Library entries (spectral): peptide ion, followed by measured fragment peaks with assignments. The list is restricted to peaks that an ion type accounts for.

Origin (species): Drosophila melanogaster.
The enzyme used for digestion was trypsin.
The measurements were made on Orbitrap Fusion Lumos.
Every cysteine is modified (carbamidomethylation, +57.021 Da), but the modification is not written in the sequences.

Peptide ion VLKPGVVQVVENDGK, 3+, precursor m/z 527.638
185.164	251	a2
204.133	101	y2
213.159	79	b2
254.148	98	internal PGV
411.263	148	b8(2+)
433.204	245	y4
562.250	490	y5
594.393	608	b6
620.840	171	y12(2+)
661.317	999	y6
693.465	260	b7
760.382	866	y7
821.513	347	b8
871.408	163	y8-NH3
888.434	341	y8
1368.743	883	y13
Confidence: secure, 99%

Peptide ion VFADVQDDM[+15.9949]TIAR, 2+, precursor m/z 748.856
219.148	592	a2
247.141	520	b2
433.206	517	b4
722.336	303	y6
837.376	619	y7
901.430	372	y8-CH4SO
965.436	999	y8
1179.513	507	y10
1250.562	973	y11
Confidence: secure, 99%